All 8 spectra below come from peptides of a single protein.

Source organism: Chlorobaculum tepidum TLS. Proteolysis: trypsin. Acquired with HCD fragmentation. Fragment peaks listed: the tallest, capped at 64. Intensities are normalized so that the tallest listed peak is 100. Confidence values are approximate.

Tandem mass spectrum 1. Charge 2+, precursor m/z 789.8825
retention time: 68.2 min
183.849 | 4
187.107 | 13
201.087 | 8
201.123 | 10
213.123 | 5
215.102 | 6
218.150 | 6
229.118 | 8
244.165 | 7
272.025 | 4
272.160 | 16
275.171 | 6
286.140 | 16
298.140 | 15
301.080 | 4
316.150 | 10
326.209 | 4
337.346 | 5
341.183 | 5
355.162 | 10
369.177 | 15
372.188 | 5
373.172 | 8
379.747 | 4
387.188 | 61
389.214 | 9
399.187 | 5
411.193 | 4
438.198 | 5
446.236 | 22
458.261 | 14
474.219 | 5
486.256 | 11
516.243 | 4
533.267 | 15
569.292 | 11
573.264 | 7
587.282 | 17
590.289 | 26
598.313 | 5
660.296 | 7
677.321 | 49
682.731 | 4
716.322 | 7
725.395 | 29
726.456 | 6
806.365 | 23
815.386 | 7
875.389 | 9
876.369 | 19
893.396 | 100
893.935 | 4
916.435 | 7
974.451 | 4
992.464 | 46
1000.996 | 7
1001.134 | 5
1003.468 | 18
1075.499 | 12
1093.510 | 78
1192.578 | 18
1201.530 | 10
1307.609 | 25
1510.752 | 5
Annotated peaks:
  218.150 y2
  275.171 y3
  389.214 y4
  446.236 y5
  533.267 y6
  590.289 y7
  677.321 y8
  806.365 y9
  893.396 y10
  992.464 y11
  1093.510 y12
  1192.578 y13
  1307.609 y14
  272.160 b3
  387.188 b4
  486.256 b5
  201.123 y2-NH3
  372.188 y4-NH3
  516.243 y6-NH3
  573.264 y7-NH3
  660.296 y8-NH3
  875.389 y10-H2O
  876.369 y10-NH3
  438.198 y10-H2O 2+
  974.451 y11-H2O
  1075.499 y12-H2O
  369.177 b4-H2O
  569.292 b6-H2O
  244.165 a3
  458.261 a5
  187.107 int VS
  215.102 int DV
  229.118 int ID
  286.140 int GID
  298.140 int DVT-H2O
  316.150 int DVT
Peptide: TGIDVTVSESGSGNGAK
Posterior probability: 99%

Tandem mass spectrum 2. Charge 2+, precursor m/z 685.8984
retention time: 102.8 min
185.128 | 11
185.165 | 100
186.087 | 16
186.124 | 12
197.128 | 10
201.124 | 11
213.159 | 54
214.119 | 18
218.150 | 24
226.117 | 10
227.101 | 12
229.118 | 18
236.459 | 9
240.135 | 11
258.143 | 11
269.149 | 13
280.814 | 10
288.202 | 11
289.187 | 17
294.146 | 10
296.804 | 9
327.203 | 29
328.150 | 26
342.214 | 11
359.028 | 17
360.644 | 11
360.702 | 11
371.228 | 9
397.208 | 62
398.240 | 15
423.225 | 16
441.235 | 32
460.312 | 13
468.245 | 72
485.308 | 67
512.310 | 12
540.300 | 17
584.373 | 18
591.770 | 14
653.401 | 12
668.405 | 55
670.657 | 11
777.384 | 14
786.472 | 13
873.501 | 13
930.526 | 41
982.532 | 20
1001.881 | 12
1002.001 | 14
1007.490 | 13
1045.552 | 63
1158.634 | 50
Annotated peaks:
  218.150 y2
  485.308 y5
  584.373 y6
  786.472 y8
  873.501 y9
  930.526 y10
  1045.552 y11
  1158.634 y12
  213.159 b2
  201.124 y2-NH3
  185.165 a2
  185.128 int IA
  229.118 int ID
  240.135 int TVG-H2O
  258.143 int TVG
Peptide: IVIDGSTTVGPIAK
Posterior probability: 99%

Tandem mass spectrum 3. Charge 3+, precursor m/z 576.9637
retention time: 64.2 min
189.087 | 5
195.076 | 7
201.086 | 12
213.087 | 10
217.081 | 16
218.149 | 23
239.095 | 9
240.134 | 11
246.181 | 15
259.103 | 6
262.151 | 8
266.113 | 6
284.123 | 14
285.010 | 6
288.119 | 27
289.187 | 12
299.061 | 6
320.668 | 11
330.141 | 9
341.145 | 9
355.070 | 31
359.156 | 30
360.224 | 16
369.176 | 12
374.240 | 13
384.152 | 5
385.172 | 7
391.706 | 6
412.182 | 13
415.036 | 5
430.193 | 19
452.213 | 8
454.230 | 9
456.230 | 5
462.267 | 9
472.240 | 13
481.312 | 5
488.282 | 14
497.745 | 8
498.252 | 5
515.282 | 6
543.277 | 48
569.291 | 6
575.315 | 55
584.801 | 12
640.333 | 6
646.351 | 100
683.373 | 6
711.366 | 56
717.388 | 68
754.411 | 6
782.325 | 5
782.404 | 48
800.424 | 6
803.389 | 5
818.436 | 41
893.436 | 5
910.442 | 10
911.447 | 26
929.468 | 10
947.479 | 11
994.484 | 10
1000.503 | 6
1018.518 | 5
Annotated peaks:
  246.181 y2
  374.240 y4
  488.282 y5
  575.315 y6
  646.351 y7
  717.388 y8
  818.436 y9
  947.479 y10
  1018.518 y11
  359.156 b3
  472.240 b4
  543.277 b5
  640.333 b6
  320.668 b6 2+
  711.366 b7
  782.404 b8
  391.706 b8 2+
  911.447 b9
  456.230 b9 2+
  800.424 y9-H2O
  929.468 y10-H2O
  1000.503 y11-H2O
  584.801 y13-H2O 2+
  341.145 b3-H2O
  454.230 b4-H2O
  893.436 b9-H2O
  994.484 b10-H2O
  497.745 b10-H2O 2+
  515.282 a5
  683.373 a7
  754.411 a8
  201.086 int AE
  240.134 int APA
  259.103 int SNG
  330.141 int ASNG
  369.176 int PAAE
Peptide: DDKIAPAAETAASNGAVK
Posterior probability: 99%

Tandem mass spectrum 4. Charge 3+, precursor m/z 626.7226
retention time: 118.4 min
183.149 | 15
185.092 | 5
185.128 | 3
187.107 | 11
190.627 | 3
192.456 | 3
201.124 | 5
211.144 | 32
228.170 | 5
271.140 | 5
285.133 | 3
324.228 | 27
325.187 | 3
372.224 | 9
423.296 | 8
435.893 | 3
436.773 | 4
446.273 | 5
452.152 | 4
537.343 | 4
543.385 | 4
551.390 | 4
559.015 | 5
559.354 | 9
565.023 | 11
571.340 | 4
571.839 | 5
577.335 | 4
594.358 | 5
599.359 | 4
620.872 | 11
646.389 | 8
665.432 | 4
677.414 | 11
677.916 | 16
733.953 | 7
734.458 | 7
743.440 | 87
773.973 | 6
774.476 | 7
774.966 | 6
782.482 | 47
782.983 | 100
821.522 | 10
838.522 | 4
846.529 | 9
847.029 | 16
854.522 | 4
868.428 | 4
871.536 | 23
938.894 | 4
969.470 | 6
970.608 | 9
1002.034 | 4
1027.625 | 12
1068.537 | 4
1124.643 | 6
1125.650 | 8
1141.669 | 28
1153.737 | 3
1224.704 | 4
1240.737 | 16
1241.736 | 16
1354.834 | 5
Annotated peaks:
  446.273 y4
  559.354 y5
  646.389 y6
  743.440 y7
  372.224 y7 2+
  871.536 y8
  970.608 y9
  1027.625 y10
  1141.669 y11
  571.340 y11 2+
  1240.737 y12
  620.872 y12 2+
  677.414 y13 2+
  733.953 y14 2+
  782.482 y15 2+
  846.529 y16 2+
  187.107 b2
  1124.643 y11-NH3
  773.973 y15-NH3 2+
  183.149 int PL-CO
  185.092 int PS
  185.128 int IA
  201.124 int SI
  211.144 int PL
  228.170 int VK
  271.140 int VNG
  324.228 int PLI
  423.296 int PLIV
  537.343 int PLIVN
  594.358 int PLIVNG
  571.839 y11 2+ M+1
  677.916 y13 2+ M+1
  734.458 y14 2+ M+1
  774.476 y15-NH3 2+ M+1
  847.029 y16 2+ M+1
  1125.650 y11-NH3 M+1
  1241.736 y12 M+1
Peptide: SVKPLIVNGVKPSIATVR
Posterior probability: 99%

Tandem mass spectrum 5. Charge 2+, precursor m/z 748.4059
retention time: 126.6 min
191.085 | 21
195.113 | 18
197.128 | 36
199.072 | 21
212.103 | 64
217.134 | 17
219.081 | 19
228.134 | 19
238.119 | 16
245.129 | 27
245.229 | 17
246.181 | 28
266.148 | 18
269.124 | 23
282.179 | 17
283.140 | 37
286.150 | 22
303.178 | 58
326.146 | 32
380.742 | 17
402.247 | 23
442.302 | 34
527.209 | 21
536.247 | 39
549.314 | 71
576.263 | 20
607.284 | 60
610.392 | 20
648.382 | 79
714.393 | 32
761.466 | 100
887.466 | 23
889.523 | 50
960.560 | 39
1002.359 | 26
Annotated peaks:
  303.178 y2
  402.247 y3
  549.314 y4
  648.382 y5
  761.466 y6
  889.523 y7
  960.560 y8
  536.247 b6
  607.284 b7
  286.150 y2-NH3
  212.103 int PN
  228.134 int VQ
  269.124 int GPN
  283.140 int PNA
  326.146 int GGPN
Peptide: [Gln->pyro-Glu]-QVGGPNAQIVFVQR
Posterior probability: 99%

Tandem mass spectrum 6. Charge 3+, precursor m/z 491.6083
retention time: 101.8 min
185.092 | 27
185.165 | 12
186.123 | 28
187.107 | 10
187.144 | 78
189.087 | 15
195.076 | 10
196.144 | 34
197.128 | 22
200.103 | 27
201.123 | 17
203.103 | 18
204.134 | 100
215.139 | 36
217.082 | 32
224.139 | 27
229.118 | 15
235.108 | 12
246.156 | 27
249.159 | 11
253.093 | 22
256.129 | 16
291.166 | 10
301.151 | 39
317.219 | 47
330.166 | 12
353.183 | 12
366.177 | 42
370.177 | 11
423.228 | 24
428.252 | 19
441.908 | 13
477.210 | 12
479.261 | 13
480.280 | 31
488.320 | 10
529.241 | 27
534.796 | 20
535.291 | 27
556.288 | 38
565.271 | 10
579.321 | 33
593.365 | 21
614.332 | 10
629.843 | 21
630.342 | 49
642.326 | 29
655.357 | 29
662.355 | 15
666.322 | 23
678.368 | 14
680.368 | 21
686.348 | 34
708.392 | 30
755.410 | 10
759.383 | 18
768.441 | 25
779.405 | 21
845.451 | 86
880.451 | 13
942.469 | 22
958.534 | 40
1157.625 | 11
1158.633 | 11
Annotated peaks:
  204.134 y2
  317.219 y3
  480.280 y4
  593.365 y5
  708.392 y6
  845.451 y7
  423.228 y7 2+
  958.534 y8
  1157.625 y10
  579.321 y10 2+
  629.843 y11 2+
  680.368 y12 2+
  215.139 b2
  880.451 b8
  186.123 y2-H2O
  187.107 y2-NH3
  534.796 y9-H2O 2+
  535.291 y9-NH3 2+
  197.128 b2-H2O
  187.144 a2
  185.092 int TT-H2O
  200.103 int AQ
  201.123 int DI-CO
  203.103 int TT
  229.118 int DI
  253.093 int HD
  301.151 int TAQ
  366.177 int IHD
  479.261 int IHDI
  529.241 int HDIY
  1158.633 y10 M+1
Peptide: LTTAQIHDIYLGK
Posterior probability: 99%

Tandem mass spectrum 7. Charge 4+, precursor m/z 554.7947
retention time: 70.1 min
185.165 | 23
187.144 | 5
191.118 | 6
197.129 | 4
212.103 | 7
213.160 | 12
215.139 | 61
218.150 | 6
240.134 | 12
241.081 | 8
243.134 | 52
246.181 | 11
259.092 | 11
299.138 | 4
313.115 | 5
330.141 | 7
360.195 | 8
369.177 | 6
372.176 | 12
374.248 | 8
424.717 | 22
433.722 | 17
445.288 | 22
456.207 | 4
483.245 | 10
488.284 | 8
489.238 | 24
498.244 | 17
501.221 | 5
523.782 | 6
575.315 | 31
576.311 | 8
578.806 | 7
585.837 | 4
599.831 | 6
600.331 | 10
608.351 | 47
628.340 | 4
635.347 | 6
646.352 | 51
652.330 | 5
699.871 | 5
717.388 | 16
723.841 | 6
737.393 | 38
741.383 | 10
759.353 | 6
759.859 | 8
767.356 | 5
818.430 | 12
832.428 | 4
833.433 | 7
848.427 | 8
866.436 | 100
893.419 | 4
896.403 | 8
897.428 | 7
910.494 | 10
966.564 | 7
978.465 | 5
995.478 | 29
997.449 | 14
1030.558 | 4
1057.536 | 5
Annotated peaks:
  246.181 y2
  575.315 y6
  646.352 y7
  717.388 y8
  818.430 y9
  213.160 b2
  360.195 b3
  488.284 b4
  1030.558 b9
  599.831 b11 2+
  635.347 b12 2+
  699.871 b13 2+
  628.340 y7-H2O
  966.564 b9-CH4SO
  741.383 b14-H2O 2+
  185.165 a2
  240.134 int APA
  330.141 int ASNG
  369.177 int PAAE
Peptide: LVM[Oxidation]KDDKIAPAAETAASNGAVK
Posterior probability: 99%
Likely interfering peptide: ITEDFGSVDK [z=2] - b2 215.139, y6 652.330, y7 767.356, y8 896.403, y9 997.449

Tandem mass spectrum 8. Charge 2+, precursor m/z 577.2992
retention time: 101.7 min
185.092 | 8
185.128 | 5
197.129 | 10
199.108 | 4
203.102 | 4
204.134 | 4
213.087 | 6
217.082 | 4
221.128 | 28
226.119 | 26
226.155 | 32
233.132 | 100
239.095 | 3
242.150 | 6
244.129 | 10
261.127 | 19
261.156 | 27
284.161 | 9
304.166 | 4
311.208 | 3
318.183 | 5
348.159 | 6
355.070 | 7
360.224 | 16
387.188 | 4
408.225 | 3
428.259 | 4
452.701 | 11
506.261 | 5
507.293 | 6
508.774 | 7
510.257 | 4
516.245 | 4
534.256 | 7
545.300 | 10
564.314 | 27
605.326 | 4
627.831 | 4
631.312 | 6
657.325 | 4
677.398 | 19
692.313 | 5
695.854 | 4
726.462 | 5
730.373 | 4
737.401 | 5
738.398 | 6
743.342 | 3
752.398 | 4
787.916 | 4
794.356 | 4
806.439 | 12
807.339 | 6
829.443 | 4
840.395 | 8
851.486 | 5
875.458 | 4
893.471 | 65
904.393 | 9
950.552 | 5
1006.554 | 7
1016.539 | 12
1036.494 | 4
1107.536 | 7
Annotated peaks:
  261.156 y2
  360.224 y3
  507.293 y4
  564.314 y5
  677.398 y6
  806.439 y7
  893.471 y8
  1006.554 y9
  261.127 b2
  348.159 b3
  244.129 y2-NH3
  875.458 y8-H2O
  197.129 b2-CH4SO
  284.161 b3-CH4SO
  730.373 b7-CH4SO
  829.443 b8-CH4SO
  233.132 a2
  545.300 precursor-CH4SO 2+
  217.082 int SE
  304.166 int GFV
  318.183 int LGF
  387.188 int SELG
Peptide: M[Oxidation]ISELGFVNK
Posterior probability: 99%

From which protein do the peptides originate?
Phosphate-binding protein (CT0895, Q8KDZ9).

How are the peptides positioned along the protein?
IVIDGSTTVGPIAK (28-41), TGIDVTVSESGSGNGAK (51-67), LTTAQIHDIYLGK (121-133), QVGGPNAQIVFVQR (139-152), LVMKDDKIAPAAETAASNGAVK (165-186), DDKIAPAAETAASNGAVK (169-186), SVKPLIVNGVKPSIATVR (207-224), MISELGFVNK (261-270).

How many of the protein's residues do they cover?
covered=108; length=270 residues; coverage=40%